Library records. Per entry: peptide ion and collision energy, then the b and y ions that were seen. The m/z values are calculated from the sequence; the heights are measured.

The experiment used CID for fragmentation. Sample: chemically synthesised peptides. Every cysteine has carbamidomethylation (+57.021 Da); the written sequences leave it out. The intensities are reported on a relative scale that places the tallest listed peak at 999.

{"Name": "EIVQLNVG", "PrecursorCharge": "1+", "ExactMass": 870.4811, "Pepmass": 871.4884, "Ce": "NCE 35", "mz_array": [342.2024, 470.2609, 530.2933, 583.3450, 629.3617, 697.3879, 742.4457, 796.4564], "intensity_array": [10, 50, 60, 150, 30, 180, 10, 999], "assignment": ["b3", "b4", "y5", "b5", "y6", "b6", "y7", "b7"]}

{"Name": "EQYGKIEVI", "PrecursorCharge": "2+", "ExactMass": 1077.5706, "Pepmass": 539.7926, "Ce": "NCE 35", "mz_array": [231.1703, 258.1085, 360.2129, 411.2420, 421.1718, 424.7111, 473.2970, 474.2453, 475.2713, 601.3920, 606.2882, 658.4134, 719.3723, 821.4767, 848.4149, 947.4833], "intensity_array": [588, 176, 147, 294, 59, 59, 323, 588, 235, 147, 29, 735, 29, 999, 176, 294], "assignment": ["y2", "b2", "y3", "y7(2+)", "b3", "b7(2+)", "y4", "b8(2+)", "y8(2+)", "y5", "b5", "y6", "b6", "y7", "b7", "b8"]}

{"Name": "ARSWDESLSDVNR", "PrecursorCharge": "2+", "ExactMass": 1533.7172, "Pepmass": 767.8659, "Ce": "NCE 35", "mz_array": [228.1455, 289.1619, 315.1775, 388.2303, 473.2249, 501.2568, 503.2572, 574.2543, 590.2892, 616.2838, 623.7886, 703.3734, 732.3473, 745.3264, 790.4053, 832.3584, 919.4479, 945.4424, 1032.4745, 1034.4749, 1147.5015, 1220.5542, 1246.5698, 1307.5862, 1360.6128], "intensity_array": [20, 20, 20, 529, 40, 30, 50, 20, 90, 999, 10, 100, 40, 220, 250, 40, 879, 70, 40, 120, 849, 50, 60, 140, 130], "assignment": ["b2", "y2", "b3", "y3", "b8(2+)", "b4", "y4", "b10(2+)", "y5", "b5", "b11(2+)", "y6", "y12(2+)", "b6", "y7", "b7", "y8", "b8", "b9", "y9", "b10", "y10", "b11", "y11", "b12"]}

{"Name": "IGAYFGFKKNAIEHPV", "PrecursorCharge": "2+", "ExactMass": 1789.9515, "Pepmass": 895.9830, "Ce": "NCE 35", "mz_array": [352.1979, 481.2405, 506.7844, 552.2817, 594.3246, 665.3617, 693.8801, 756.3715, 775.4117, 779.4046, 788.9172, 810.9303, 837.4435, 839.4410, 884.4665, 907.4996, 1012.5615, 1035.5946, 1182.6630, 1197.6415, 1239.6844, 1310.7256, 1386.7528, 1439.7682, 1576.8270], "intensity_array": [20, 20, 10, 20, 10, 20, 60, 20, 140, 80, 999, 20, 100, 40, 10, 30, 30, 40, 20, 20, 60, 40, 20, 80, 50], "assignment": ["y3", "y4", "b9(2+)", "b5", "y5", "y6", "y12(2+)", "b7", "y13(2+)", "y7", "b14(2+)", "y14(2+)", "b15(2+)", "y15(2+)", "b8", "y8", "b9", "y9", "y10", "b11", "y11", "b12", "y12", "b13", "b14"]}

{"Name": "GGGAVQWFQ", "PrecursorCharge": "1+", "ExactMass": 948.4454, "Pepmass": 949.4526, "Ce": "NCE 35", "mz_array": [294.1448, 342.1772, 470.2358, 480.2242, 608.2827, 656.3151, 707.3511, 778.3882, 803.3835, 835.4097], "intensity_array": [20, 30, 90, 50, 190, 529, 60, 10, 999, 40], "assignment": ["y2", "b5", "b6", "y3", "y4", "b7", "y5", "y6", "b8", "y7"]}

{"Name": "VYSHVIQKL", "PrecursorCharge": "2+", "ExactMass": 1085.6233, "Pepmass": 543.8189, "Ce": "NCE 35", "mz_array": [251.1734, 260.1969, 263.1390, 300.7076, 350.1711, 369.2371, 388.2554, 412.7531, 414.2242, 478.2716, 487.2299, 494.2847, 501.3395, 586.2984, 600.4079, 699.3824, 737.4669, 824.4988, 827.4410, 955.5359, 987.5622], "intensity_array": [30, 260, 190, 30, 140, 180, 110, 649, 100, 969, 599, 290, 350, 360, 220, 460, 220, 729, 999, 90, 40], "assignment": ["y4(2+)", "y2", "b2", "y5(2+)", "b3", "y6(2+)", "y3", "y7(2+)", "b7(2+)", "b8(2+)", "b4", "y8(2+)", "y4", "b5", "y5", "b6", "y6", "y7", "b7", "b8", "y8"]}

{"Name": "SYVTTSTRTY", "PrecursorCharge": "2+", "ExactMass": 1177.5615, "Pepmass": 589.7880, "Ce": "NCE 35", "mz_array": [182.0812, 251.1026, 283.1288, 350.1711, 439.2299, 448.7273, 451.2187, 464.7404, 499.2511, 540.2776, 546.2720, 552.2664, 627.3097, 639.2985, 728.3574, 740.3461, 829.4050, 896.4472, 928.4734, 997.4949], "intensity_array": [100, 400, 430, 350, 210, 60, 230, 120, 509, 280, 20, 160, 480, 100, 400, 50, 999, 739, 460, 529], "assignment": ["y1", "b2", "y2", "b3", "y3", "b8(2+)", "b4", "y8(2+)", "b9(2+)", "y4", "y9(2+)", "b5", "y5", "b6", "y6", "b7", "y7", "b8", "y8", "b9"]}

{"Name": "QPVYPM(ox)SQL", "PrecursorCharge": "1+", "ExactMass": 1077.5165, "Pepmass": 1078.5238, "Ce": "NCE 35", "mz_array": [488.2504, 591.2807, 732.3385, 754.3440, 819.3705, 853.4124, 947.4291, 950.4652], "intensity_array": [20, 999, 10, 480, 30, 50, 60, 30], "assignment": ["b4", "y5", "b6", "y6", "b7", "y7", "b8", "y8"]}

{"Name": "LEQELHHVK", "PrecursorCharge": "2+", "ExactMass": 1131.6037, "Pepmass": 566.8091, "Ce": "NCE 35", "mz_array": [243.1339, 246.1812, 317.1952, 371.1925, 381.7165, 383.2401, 444.2221, 445.7458, 493.7563, 500.2351, 510.2671, 520.2991, 613.3192, 633.3831, 750.3781, 762.4257, 887.4370, 890.4843, 986.5054, 1019.5269], "intensity_array": [353, 261, 15, 230, 15, 768, 154, 953, 415, 277, 507, 999, 200, 553, 707, 615, 707, 830, 907, 46], "assignment": ["b2", "y2", "y5(2+)", "b3", "y6(2+)", "y3", "b7(2+)", "y7(2+)", "b8(2+)", "b4", "y8(2+)", "y4", "b5", "y5", "b6", "y6", "b7", "y7", "b8", "y8"]}

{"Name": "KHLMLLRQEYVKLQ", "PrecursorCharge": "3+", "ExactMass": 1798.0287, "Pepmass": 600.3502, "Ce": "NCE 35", "mz_array": [260.1605, 575.3317, 588.8404, 645.3824, 650.3872, 656.8633, 706.3976, 710.9027, 767.4447, 770.4451, 826.9871, 835.9742], "intensity_array": [30, 61, 212, 61, 30, 61, 182, 333, 363, 151, 484, 999], "assignment": ["y2", "b9(2+)", "y9(2+)", "y10(2+)", "y5", "b10(2+)", "b11(2+)", "y11(2+)", "y12(2+)", "b12(2+)", "b13(2+)", "y13(2+)"]}